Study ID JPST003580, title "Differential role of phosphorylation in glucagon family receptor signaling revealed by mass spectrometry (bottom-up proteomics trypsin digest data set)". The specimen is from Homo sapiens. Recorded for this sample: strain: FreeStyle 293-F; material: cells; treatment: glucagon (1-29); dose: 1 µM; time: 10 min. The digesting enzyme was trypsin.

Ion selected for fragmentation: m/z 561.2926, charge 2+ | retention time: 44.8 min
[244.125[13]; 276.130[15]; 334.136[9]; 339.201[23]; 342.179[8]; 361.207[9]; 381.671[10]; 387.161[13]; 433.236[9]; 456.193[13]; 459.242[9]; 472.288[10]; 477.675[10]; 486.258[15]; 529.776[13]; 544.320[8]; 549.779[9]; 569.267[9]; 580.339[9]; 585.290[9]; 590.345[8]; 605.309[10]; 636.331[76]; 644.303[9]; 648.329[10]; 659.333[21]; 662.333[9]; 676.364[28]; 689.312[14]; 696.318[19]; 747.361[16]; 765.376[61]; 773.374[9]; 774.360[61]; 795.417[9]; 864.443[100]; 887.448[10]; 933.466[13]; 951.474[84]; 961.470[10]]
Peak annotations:
361.207  y3
636.331  y6
765.376  y7
864.443  y8
951.474  y9
486.258  b4
747.361  y7-18
933.466  y9-18
339.201  b3-18
334.136  internal EGF
Assignment: (+57.02)-LSVEGFAVDK - 85%
PTMs: carbamidomethylation on the N-terminus | Chemical formula: C50H80N12O17 | Matched intensity: 51% | Source protein: Puromycin-sensitive aminopeptidase (NPEPPS, P55786) | Position in protein: 854-863 | Protein's organism: Homo sapiens | Stretches of unproven order: G5-A7, V8-K10